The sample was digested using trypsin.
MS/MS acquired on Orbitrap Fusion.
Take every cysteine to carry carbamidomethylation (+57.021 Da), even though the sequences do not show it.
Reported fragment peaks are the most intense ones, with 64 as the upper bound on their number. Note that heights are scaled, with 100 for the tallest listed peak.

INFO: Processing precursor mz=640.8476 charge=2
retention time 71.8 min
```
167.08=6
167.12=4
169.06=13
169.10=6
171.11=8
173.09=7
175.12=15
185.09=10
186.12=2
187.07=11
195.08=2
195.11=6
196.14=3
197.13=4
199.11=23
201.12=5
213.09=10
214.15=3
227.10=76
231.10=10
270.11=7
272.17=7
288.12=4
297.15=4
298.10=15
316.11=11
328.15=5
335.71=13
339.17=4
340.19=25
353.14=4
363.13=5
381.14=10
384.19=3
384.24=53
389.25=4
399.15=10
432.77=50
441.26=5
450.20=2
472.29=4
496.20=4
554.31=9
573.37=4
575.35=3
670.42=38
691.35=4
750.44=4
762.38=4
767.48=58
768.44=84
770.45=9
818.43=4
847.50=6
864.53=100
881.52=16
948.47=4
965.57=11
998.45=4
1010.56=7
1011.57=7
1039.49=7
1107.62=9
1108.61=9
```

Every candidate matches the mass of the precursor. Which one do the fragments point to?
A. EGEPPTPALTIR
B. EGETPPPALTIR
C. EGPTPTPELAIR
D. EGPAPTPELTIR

Choice B (EGETPPPALTIR). How many b and y ions match? 8 for A, 12 for B, 2 for C and 3 for D.

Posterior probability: 99%
Assignments: [(167.12, "PP-CO internal"), (169.06, "b2-H2O"), (169.10, "PA internal"), (171.11, "TP-CO internal"), (175.12, "y1"), (187.07, "b2"), (195.11, "PP internal"), (199.11, "TP internal"), (213.09, "ET-H2O internal"), (231.10, "ET internal"), (288.12, "a3"), (298.10, "b3-H2O"), (316.11, "b3"), (328.15, "ETP internal"), (335.71, "y6(2+)"), (384.24, "y7(2+)"), (389.25, "y3"), (399.15, "b4-H2O"), (432.77, "y8(2+)"), (496.20, "b5-H2O"), (573.37, "y5"), (670.42, "y6"), (767.48, "y7"), (847.50, "y8-NH3"), (864.53, "y8"), (965.57, "y9")]
Another precursor seems to contribute: TAPELPAQSLPR, charge 2, m/z 640.35; its peaks: b2 173.09, y2 272.17, y4 472.29, y7 768.44, y8 881.52, y9 1010.56, y10 1107.62